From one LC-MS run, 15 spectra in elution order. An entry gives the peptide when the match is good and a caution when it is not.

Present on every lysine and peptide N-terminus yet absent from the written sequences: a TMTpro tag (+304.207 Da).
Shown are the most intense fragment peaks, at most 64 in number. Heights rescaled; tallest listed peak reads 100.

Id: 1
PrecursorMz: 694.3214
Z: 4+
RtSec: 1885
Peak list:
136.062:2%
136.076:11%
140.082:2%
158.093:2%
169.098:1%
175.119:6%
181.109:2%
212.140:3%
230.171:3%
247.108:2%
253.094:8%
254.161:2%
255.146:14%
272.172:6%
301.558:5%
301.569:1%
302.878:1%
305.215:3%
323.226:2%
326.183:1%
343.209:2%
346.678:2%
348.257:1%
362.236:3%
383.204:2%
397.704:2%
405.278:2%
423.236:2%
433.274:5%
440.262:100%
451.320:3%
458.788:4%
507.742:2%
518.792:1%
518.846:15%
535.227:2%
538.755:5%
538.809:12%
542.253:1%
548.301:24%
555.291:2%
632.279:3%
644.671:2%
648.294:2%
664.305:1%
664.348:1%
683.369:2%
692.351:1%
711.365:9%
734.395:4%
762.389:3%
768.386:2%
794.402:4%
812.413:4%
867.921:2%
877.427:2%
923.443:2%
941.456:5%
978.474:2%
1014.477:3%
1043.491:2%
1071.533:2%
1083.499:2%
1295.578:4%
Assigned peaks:
* 175.119 = y1 +R
* 272.172 = y2 +P
* 343.209 = y3 +A
* 440.262 = y4 +P
* 555.291 = y5 +D
* 692.351 = y6 +H
* 346.678 = y6^2
* 877.427 = y9 +GGA
* 1071.533 = y11 +PP
* 362.236 = b1 +G
* 433.274 = b2 +A
* 548.301 = b3 +D
* 711.365 = b4 +Y
* 812.413 = b5 +T
* 941.456 = b6 +E
* 158.093 = y1-NH3
* 254.161 = y2-H2O
* 255.146 = y2-NH3
* 326.183 = y3-NH3
* 423.236 = y4-NH3
* 867.921 = y17-H3PO4^2
* 794.402 = b5-H2O
* 923.443 = b6-H2O
* 405.278 = a2
* 683.369 = a4
* 169.098 = internal PA
* 253.094 = internal HD
* 383.204 = internal PRE
* 535.227 = internal PGGAHD
* 136.076 = Imm-Y
* 305.215 = whole tag
Interpretation: GADYTEPDS[Phospho]PREPPGGAHDPAPR at M+1
Confidence: confident, 99%
Intensity explained: 70%; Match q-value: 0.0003; Source protein: Voltage-dependent P/Q-type calcium channel subunit alpha-1A (Cacna1a, P97445)

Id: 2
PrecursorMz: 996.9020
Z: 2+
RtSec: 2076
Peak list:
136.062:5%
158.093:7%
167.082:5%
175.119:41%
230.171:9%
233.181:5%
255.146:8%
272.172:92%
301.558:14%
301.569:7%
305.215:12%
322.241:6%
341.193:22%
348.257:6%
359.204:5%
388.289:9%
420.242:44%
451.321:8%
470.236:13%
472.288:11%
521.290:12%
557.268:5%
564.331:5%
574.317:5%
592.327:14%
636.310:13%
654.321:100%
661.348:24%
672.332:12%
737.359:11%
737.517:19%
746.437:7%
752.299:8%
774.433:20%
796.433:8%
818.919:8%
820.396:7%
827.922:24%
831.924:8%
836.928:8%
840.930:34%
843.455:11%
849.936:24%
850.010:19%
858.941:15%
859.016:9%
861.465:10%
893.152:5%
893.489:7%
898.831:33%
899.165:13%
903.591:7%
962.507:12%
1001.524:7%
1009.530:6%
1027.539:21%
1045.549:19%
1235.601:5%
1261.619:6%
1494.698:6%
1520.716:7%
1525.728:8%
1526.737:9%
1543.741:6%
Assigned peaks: no assignments
Interpretation: no reliable match

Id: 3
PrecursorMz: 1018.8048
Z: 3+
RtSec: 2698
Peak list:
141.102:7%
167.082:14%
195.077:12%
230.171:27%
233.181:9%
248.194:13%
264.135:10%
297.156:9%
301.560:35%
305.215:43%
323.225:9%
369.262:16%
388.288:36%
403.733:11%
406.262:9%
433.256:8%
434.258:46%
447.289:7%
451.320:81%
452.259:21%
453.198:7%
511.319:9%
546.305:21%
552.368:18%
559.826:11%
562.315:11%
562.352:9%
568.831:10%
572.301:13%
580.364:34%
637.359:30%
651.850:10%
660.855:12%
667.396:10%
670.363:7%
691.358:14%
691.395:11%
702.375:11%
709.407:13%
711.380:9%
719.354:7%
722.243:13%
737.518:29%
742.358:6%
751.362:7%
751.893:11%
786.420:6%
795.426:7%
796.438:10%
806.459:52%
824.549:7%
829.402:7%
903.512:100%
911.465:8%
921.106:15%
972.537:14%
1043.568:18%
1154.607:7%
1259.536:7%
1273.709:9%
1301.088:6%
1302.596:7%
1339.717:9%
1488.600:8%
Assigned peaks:
* 451.320 = y1 +K
* 580.364 = y2 +E
* 709.407 = y3 +E
* 806.459 = y4 +P
* 403.733 = y4^2
* 903.512 = y5 +P
* 452.259 = y5^2
* 719.354 = y10^2
* 737.518 = b1 +K
* 369.262 = b1^2
* 824.549 = b2 +S
* 562.352 = y2-H2O
* 691.395 = y3-H2O
* 972.537 = y6-H3PO4
* 1043.568 = y7-H3PO4
* 1339.717 = y10-H3PO4
* 670.363 = y10-H3PO4^2
* 447.289 = b3-H3PO4^2
* 511.319 = b4-H3PO4^2
* 568.831 = b5-H3PO4^2
* 297.156 = internal PAQ
* 453.198 = internal PPEE
* 305.215 = whole tag
Interpretation: KSS[Phospho]QDSDT[Phospho]PAQAS[Phospho]PPEEK
Confidence: leaning, 80%
Close rivals: KSS[Phospho]QDS[Phospho]DTPAQAS[Phospho]PPEEK, doubtful, 15%
Source protein: Rho GTPase-activating protein 27 (Arhgap27, A2AB59)

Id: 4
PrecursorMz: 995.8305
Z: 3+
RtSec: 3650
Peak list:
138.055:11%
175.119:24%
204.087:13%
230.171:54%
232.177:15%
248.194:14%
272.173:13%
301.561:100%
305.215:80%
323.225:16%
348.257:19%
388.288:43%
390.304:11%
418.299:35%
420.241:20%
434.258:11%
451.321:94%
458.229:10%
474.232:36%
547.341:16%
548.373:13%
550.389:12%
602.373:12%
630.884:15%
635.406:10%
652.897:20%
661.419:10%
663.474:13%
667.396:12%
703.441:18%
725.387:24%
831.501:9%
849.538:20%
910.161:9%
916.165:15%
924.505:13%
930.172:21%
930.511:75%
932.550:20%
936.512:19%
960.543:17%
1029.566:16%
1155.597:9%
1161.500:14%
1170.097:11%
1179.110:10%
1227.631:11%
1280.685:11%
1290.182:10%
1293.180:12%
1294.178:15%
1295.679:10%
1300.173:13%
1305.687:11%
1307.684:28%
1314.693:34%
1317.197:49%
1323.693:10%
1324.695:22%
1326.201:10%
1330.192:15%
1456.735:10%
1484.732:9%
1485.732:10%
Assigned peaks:
* 451.321 = y1 +K
* 550.389 = y2 +V
* 663.474 = y3 +L
* 849.538 = y5 +GE
* 602.373 = y8^2 +PTR
* 652.897 = y9^2 +T
* 418.299 = b1 +I
* 547.341 = b2 +E
* 703.441 = b3 +R
* 831.501 = b4 +Q
* 960.543 = b5 +E
* 1161.500 = b16^2
* 1029.566 = b6-H3PO4
* 390.304 = a1
* 932.550 = a5
* 305.215 = whole tag
Interpretation: IERQES[Phospho]S[Phospho]EQETPTRGELVK at M+1
Confidence: fairly confident, 90%
Intensity explained: 30%; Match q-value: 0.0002; Source protein: Spectrin beta chain (Sptbn4, Q8VIE5)

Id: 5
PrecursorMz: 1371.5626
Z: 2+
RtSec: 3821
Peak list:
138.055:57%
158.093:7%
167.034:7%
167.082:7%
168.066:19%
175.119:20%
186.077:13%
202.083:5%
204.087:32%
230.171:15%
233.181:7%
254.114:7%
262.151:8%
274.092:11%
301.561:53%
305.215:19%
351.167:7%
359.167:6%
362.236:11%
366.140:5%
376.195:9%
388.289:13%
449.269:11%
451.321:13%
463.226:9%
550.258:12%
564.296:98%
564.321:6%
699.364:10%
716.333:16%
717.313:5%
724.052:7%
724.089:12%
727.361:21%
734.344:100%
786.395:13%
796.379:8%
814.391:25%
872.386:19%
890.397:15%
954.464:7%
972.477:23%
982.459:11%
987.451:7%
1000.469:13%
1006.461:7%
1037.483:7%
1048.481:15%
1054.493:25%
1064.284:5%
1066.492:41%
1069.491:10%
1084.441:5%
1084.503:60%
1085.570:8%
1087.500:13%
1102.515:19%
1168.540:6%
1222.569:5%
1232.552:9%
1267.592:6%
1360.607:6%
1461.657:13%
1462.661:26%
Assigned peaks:
* 175.119 = y1 +R
* 262.151 = y2 +S
* 376.195 = y3 +N
* 463.226 = y4 +S
* 550.258 = y5 +S
* 734.344 = y7 +PS
* 362.236 = b1 +G
* 449.269 = b2 +S
* 564.296 = b3 +D
* 727.361 = b4 +Y
* 814.391 = b5 +S
* 1000.469 = b6 +W
* 1087.500 = b7 +S
* 158.093 = y1-NH3
* 359.167 = y3-NH3
* 716.333 = y7-H2O
* 717.313 = y7-NH3
* 890.397 = y9-H3PO4
* 987.451 = y10-H3PO4
* 1084.503 = y11-H3PO4
* 796.379 = b5-H2O
* 982.459 = b6-H2O
* 1069.491 = b7-H2O
* 1232.552 = b8-H2O
* 1360.607 = b9-H2O
* 1461.657 = b10-H3PO4
* 699.364 = a4
* 786.395 = a5
* 972.477 = a6
* 202.083 = internal SN
* 305.215 = whole tag
* 1462.661 = b10-H3PO4 13C
Interpretation: GSDYSWSYQT[Phospho]PPSS[Phospho]PSSSNSR at M+1
Confidence: fairly confident, 85%
Close rivals: GSDYSWSYQT[Phospho]PPS[Phospho]SPSSSNSR at M+1, doubtful, 10%
Intensity explained: 57%; Source protein: Protein MTSS 2 (Mtss2, Q6P9S0)

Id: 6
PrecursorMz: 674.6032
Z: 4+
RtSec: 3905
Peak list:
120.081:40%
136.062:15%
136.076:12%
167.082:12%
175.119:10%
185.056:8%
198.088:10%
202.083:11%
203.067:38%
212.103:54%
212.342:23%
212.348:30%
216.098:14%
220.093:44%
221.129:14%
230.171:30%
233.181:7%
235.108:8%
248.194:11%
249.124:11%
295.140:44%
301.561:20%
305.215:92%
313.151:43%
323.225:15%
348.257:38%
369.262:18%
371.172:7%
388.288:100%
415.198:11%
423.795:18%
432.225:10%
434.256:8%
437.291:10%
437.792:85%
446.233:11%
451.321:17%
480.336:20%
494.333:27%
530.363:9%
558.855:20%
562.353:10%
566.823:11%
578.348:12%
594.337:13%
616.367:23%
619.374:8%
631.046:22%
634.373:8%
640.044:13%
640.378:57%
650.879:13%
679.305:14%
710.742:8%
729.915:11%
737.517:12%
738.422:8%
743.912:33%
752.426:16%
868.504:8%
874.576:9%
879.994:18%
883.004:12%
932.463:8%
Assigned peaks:
* 220.093 = y2 +SN
* 679.305 = y6
* 737.517 = b1 +K
* 369.262 = b1^2
* 874.576 = b2 +H
* 437.792 = b2^2
* 494.333 = b3^2 +I
* 558.855 = b4^2 +E
* 616.367 = b5^2 +D
* 202.083 = y2-H2O
* 203.067 = y2-NH3
* 650.879 = b6-H3PO4^2
* 743.912 = b8-H3PO4^2
* 295.140 = internal PNT-H2O
* 313.151 = internal PNT
* 619.374 = internal GEK
* 120.081 = Imm-F
* 305.215 = whole tag
Interpretation: KHIEDS[Phospho]GEKPNTFSN
Confidence: confident, 99%
Intensity explained: 42%; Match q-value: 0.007; Source protein: Secretogranin-1 (Chgb, P16014)

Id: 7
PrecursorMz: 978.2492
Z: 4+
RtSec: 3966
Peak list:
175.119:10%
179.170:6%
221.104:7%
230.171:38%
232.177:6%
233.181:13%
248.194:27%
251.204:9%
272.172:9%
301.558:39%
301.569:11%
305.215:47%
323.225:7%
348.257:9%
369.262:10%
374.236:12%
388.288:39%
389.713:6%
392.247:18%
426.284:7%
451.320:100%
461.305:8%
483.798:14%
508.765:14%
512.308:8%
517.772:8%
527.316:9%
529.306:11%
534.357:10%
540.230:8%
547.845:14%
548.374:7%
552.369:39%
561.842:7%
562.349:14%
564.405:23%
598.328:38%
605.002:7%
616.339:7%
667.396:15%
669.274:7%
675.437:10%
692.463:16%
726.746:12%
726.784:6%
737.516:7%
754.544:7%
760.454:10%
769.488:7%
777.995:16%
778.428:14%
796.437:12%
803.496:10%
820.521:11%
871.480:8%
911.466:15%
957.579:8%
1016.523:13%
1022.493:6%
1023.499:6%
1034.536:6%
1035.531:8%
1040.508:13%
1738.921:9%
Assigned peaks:
* 451.320 = y1 +K
* 564.405 = y2 +I
* 692.463 = y3 +Q
* 820.521 = y4 +Q
* 957.579 = y5 +H
* 1738.921 = y12
* 392.247 = b1 +S
* 529.306 = b2 +H
* 616.339 = b3 +S
* 675.437 = y3-NH3
* 803.496 = y4-NH3
* 598.328 = b3-H2O
* 1034.536 = b7-H3PO4
* 517.772 = b7-H3PO4^2
* 540.230 = internal PPTED
* 669.274 = internal PPTEDE
* 760.454 = internal PETK
* 305.215 = whole tag
* 1035.531 = b7-H3PO4 13C
Interpretation: SHSPTHT[Phospho]PT[Phospho]PETKPPTEDELHQQIK at M+2
Confidence: doubtful, 35%
Close rivals: SHSPT[Phospho]HTPT[Phospho]PETKPPTEDELHQQIK at M+2, doubtful, 15%; SHS[Phospho]PTHTPT[Phospho]PETKPPTEDELHQQIK at M+2, doubtful, 15%; SHSPTHT[Phospho]PTPET[Phospho]KPPTEDELHQQIK at M+2, doubtful, 10%

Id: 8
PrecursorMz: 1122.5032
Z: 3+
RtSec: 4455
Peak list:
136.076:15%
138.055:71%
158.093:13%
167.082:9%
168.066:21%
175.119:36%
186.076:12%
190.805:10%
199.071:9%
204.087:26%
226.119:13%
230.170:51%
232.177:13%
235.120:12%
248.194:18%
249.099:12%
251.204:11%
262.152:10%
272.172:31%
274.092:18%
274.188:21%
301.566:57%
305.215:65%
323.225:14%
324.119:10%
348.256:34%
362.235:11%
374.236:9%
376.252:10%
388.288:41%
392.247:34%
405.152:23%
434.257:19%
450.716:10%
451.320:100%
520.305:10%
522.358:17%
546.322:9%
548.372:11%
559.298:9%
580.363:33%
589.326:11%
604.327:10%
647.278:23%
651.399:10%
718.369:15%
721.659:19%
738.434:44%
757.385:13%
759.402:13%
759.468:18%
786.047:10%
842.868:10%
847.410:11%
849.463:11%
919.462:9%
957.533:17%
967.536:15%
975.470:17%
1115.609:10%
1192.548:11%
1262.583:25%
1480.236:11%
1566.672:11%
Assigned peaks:
* 451.320 = y1 +K
* 580.363 = y2 +E
* 651.399 = y3 +A
* 738.434 = y4 +S
* 967.536 = y6 +TQ
* 919.462 = y13^2
* 392.247 = b1 +S
* 520.305 = b2 +Q
* 849.463 = y5-NH3
* 589.326 = b3-H3PO4
* 718.369 = b4-H3PO4
* 847.410 = b5-H3PO4
* 975.470 = b6-H3PO4
* 1262.583 = b9-H3PO4
* 305.215 = whole tag
Interpretation: SQS[Phospho]EEQSEAS[Phospho]SEHLEQFTQSAEK at M+1
Confidence: tentative, 60%
Close rivals: SQS[Phospho]EEQSEASS[Phospho]EHLEQFTQSAEK at M+1, doubtful, 20%; SQS[Phospho]EEQS[Phospho]EASSEHLEQFTQSAEK at M+1, doubtful, 15%
Source protein: Soluble lamin-associated protein of 75 kDa (Fam169a, Q5XG69)

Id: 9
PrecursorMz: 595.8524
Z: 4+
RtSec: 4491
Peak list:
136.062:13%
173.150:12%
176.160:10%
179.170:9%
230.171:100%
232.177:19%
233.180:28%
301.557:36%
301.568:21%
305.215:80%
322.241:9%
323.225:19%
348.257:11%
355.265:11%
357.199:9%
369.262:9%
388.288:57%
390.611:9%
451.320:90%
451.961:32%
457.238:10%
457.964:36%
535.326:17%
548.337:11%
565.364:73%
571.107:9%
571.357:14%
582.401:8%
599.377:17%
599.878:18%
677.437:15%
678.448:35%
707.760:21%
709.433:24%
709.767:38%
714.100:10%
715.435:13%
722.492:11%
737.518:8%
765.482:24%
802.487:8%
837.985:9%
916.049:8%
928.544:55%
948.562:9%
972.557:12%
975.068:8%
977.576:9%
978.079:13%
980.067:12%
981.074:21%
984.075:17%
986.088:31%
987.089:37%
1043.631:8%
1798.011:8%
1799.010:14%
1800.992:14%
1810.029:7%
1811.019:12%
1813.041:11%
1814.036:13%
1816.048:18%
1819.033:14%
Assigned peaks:
* 451.320 = y1 +K
* 565.364 = y2 +N
* 678.448 = y3 +L
* 765.482 = y4 +S
* 928.544 = y5 +Y
* 737.518 = b1 +K
* 369.262 = b1^2
* 390.611 = b2^3 +K
* 548.337 = y2-NH3
* 677.437 = b4-H3PO4^2
* 802.487 = b6-H3PO4^2
* 1798.011 = b7-NH3
* 916.049 = b8-H3PO4^2
* 571.107 = prec-H3PO4^4
* 305.215 = whole tag
* 571.357 = prec-H3PO4^4 13C
* 1799.010 = b7-NH3 13C
Interpretation: KKS[Phospho]DYSLNK at M+1
Confidence: confident, 98%
Intensity explained: 34%; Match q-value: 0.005; Source protein: Syndetin (Vps50, Q8CI71)

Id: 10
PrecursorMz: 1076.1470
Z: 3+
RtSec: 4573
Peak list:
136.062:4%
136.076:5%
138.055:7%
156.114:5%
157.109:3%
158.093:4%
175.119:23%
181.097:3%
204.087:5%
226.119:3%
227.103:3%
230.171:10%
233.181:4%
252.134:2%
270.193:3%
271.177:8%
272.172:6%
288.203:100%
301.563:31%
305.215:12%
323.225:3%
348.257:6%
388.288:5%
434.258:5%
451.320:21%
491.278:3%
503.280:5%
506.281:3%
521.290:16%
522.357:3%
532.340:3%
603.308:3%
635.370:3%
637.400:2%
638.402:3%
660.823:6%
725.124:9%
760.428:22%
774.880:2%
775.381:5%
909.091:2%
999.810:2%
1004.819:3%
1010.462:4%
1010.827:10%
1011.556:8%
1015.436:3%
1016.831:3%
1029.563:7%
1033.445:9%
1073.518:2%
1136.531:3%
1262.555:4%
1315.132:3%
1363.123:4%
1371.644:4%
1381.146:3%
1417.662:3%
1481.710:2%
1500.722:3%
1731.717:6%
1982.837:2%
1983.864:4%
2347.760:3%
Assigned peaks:
* 175.119 = y1 +R
* 288.203 = y2 +L
* 603.308 = y5 +EAD
* 660.823 = y11^2
* 774.880 = y13^2 +LD
* 521.290 = b2 +TD
* 157.109 = y1-H2O
* 158.093 = y1-NH3
* 270.193 = y2-H2O
* 271.177 = y2-NH3
* 1073.518 = y9-NH3
* 1417.662 = y12-H2O
* 503.280 = b2-H2O
* 760.428 = b4-H3PO4
* 1363.123 = b21-H3PO4^2
* 227.103 = internal PE
* 305.215 = whole tag
* 775.381 = y13^2 13C
Interpretation: TDRT[Phospho]PAT[Phospho]PEEDLDETTTREEADLR at M+1
Confidence: leaning, 80%

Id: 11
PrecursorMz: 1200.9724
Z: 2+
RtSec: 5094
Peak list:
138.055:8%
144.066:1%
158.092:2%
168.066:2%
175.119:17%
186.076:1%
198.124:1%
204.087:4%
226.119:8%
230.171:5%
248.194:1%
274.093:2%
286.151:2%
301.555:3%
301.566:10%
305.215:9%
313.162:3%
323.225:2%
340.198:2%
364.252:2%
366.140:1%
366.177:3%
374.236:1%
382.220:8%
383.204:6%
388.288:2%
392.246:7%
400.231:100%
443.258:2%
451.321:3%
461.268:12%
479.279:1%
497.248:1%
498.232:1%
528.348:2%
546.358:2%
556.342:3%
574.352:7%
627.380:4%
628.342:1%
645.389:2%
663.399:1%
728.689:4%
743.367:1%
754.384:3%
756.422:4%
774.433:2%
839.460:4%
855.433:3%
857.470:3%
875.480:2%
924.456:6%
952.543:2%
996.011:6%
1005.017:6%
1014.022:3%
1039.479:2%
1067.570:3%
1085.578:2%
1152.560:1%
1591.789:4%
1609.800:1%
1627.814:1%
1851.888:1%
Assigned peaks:
* 175.119 = y1 +R
* 400.231 = y3 +PQ
* 628.342 = y5 +LD
* 392.246 = b1 +S
* 743.367 = b4 +S[Phospho]LA
* 158.092 = y1-NH3
* 286.151 = y2-NH3
* 382.220 = y3-H2O
* 383.204 = y3-NH3
* 497.248 = y4-H2O
* 498.232 = y4-NH3
* 754.384 = y7-H3PO4
* 855.433 = y8-H3PO4
* 461.268 = b2-H3PO4
* 574.352 = b3-H3PO4
* 645.389 = b4-H3PO4
* 774.433 = b5-H3PO4
* 364.252 = a1
* 198.124 = internal PQ-CO
* 226.119 = internal PQ
* 305.215 = whole tag
Interpretation: SS[Phospho]LAET[Phospho]LDS[Phospho]TGS[Phospho]LDPQR
Confidence: tentative, 40%
Close rivals: SS[Phospho]LAETLDS[Phospho]T[Phospho]GS[Phospho]LDPQR, doubtful, 35%; SS[Phospho]LAET[Phospho]LDS[Phospho]T[Phospho]GSLDPQR, doubtful, 10%
Source protein: Solute carrier family 23 member 2 (Slc23a2, Q9EPR4)

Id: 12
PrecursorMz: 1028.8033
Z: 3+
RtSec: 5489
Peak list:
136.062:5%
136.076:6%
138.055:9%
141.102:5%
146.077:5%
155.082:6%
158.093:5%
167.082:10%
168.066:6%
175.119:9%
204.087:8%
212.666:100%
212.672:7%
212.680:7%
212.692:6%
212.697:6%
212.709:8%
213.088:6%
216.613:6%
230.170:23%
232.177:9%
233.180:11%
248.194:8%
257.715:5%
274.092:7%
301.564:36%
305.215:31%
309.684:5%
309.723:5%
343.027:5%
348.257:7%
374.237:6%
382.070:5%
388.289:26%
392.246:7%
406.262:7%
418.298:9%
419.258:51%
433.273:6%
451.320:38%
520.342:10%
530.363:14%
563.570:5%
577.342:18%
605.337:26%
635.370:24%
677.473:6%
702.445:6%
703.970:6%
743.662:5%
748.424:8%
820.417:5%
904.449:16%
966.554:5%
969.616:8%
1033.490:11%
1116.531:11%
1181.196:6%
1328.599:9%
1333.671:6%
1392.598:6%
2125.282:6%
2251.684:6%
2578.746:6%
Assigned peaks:
* 451.320 = y1 +K
* 419.258 = b1 +N
* 605.337 = b2 +W
* 904.449 = b5 +PSD
* 1033.490 = b6 +E
* 1392.598 = b9 +M[Oxidation]PD
* 520.342 = y2-H3PO4
* 635.370 = y3-H3PO4
* 1116.531 = b7-CH4SO
* 577.342 = a2
* 305.215 = whole tag
Interpretation: NWPSDEM[Oxidation]PDFPKS[Phospho]DDS[Phospho]K at M+1
Confidence: confident, 99%
Intensity explained: 32%; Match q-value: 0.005; Source protein: Rho GTPase-activating protein 1 (Arhgap1, Q5FWK3)

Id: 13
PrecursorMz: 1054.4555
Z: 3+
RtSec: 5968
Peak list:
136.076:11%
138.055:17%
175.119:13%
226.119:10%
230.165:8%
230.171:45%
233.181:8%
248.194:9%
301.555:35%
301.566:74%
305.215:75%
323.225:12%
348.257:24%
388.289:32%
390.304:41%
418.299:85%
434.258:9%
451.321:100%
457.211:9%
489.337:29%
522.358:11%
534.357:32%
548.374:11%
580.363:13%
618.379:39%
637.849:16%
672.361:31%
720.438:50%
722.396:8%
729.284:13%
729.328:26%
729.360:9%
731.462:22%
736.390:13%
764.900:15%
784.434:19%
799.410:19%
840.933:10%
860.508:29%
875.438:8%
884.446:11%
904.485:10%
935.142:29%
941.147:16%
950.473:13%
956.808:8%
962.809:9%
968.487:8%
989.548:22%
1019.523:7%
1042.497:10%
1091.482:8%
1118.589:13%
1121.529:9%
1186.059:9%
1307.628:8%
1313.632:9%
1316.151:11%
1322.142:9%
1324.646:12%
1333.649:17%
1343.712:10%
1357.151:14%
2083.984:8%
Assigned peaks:
* 451.321 = y1 +K
* 784.434 = y3 +WM[Oxidation]
* 418.299 = b1 +I
* 489.337 = b2 +A
* 618.379 = b3 +E
* 731.462 = b4 +L
* 860.508 = b5 +E
* 989.548 = b6 +E
* 1118.589 = b7 +E
* 637.849 = b8^2 +R
* 534.357 = y2-CH4SO
* 720.438 = y3-CH4SO
* 968.487 = y5-H3PO4
* 1343.712 = b9-H3PO4
* 672.361 = b9-H3PO4^2
* 736.390 = b10-H3PO4^2
* 764.900 = b11-H3PO4^2
* 390.304 = a1
* 305.215 = whole tag
Interpretation: IAELEEERS[Phospho]QGSTS[Phospho]NS[Phospho]DWM[Oxidation]K
Confidence: tentative, 40%
Close rivals: IAELEEERS[Phospho]QGST[Phospho]SNS[Phospho]DWM[Oxidation]K, doubtful, 25%; IAELEEERS[Phospho]QGS[Phospho]TSNS[Phospho]DWM[Oxidation]K, doubtful, 20%; IAELEEERS[Phospho]QGST[Phospho]S[Phospho]NSDWM[Oxidation]K, doubtful, 5%
Source protein: Microtubule-associated protein 1B (Map1b, P14873)

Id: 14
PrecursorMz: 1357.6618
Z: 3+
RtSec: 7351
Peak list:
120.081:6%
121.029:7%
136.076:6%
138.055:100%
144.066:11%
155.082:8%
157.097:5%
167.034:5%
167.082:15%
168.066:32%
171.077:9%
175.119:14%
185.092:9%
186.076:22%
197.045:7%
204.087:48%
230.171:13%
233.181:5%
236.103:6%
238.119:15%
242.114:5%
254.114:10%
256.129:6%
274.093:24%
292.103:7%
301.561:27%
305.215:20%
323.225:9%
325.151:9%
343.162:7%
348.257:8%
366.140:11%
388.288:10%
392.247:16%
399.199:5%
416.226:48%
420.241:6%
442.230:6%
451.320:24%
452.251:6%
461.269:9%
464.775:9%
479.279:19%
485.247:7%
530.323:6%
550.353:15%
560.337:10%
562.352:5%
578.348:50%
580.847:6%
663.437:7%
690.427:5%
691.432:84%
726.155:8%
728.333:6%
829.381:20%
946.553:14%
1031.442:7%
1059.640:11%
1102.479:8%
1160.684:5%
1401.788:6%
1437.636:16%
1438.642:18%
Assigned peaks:
* 175.119 = y1 +R
* 416.226 = y4 +PGS
* 392.247 = b1 +S
* 479.279 = b2 +S
* 578.348 = b3 +V
* 691.432 = b4 +L
* 946.553 = b7 +PSA
* 1059.640 = b8 +L
* 1160.684 = b9 +T
* 399.199 = y4-NH3
* 485.247 = y5-H3PO4
* 728.333 = y8-H3PO4
* 829.381 = y9-H3PO4
* 1031.442 = y11-H3PO4
* 1102.479 = y12-H3PO4
* 1437.636 = y15-H3PO4
* 461.269 = b2-H2O
* 560.337 = b3-H2O
* 1401.788 = b12-H2O
* 550.353 = a3
* 663.437 = a4
* 238.119 = internal PSA-H2O
* 242.114 = internal PGS
* 256.129 = internal PSA
* 343.162 = internal SAPS
* 442.230 = internal PSSAV
* 305.215 = whole tag
* 1438.642 = y15-H3PO4 13C
Interpretation: SSVLPSALTTSAPSSAVSVVSSVDPTHASDTGGES[Phospho]PGSR at M+2
Confidence: fairly confident, 90%
Intensity explained: 47%; Source protein: Lipopolysaccharide-responsive and beige-like anchor protein (Lrba, Q9ESE1)

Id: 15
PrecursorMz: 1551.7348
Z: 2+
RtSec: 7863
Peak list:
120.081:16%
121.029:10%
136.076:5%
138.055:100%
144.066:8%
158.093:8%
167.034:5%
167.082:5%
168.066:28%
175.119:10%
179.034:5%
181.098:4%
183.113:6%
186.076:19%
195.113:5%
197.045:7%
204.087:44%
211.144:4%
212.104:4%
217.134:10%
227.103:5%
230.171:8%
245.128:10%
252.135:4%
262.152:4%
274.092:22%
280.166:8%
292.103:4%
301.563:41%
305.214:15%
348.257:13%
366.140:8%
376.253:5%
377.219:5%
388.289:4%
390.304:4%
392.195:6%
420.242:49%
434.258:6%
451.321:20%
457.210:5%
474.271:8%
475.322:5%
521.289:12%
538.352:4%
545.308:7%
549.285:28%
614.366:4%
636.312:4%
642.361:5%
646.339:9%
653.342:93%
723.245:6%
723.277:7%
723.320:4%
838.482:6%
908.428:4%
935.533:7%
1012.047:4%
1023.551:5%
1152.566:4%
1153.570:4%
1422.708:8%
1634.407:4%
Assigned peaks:
* 175.119 = y1 +R
* 262.152 = y2 +S
* 653.342 = y5 +PFF
* 1152.566 = y10
* 420.242 = b1 +D
* 549.285 = b2 +E
* 646.339 = b3 +P
* 158.093 = y1-NH3
* 392.195 = y3-NH3
* 636.312 = y5-NH3
* 521.289 = a2
* 120.081 = Imm-F
* 305.214 = whole tag
* 1153.570 = y10 13C
Interpretation: DEPPPLS[Phospho]PAPLTPAT[Phospho]PSSLDPFFSR at M+2
Confidence: doubtful, 35%
Close rivals: DEPPPLS[Phospho]PAPLT[Phospho]PATPSSLDPFFSR at M+2, doubtful, 25%; DEPPPLSPAPLT[Phospho]PAT[Phospho]PSSLDPFFSR at M+2, doubtful, 10%

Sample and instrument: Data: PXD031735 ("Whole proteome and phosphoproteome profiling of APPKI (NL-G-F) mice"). The sample under study is from Mus musculus. Sample details: material: brain. The protease used was trypsin. Acquisition details: instrument Q Exactive HF, fragmentation HCD.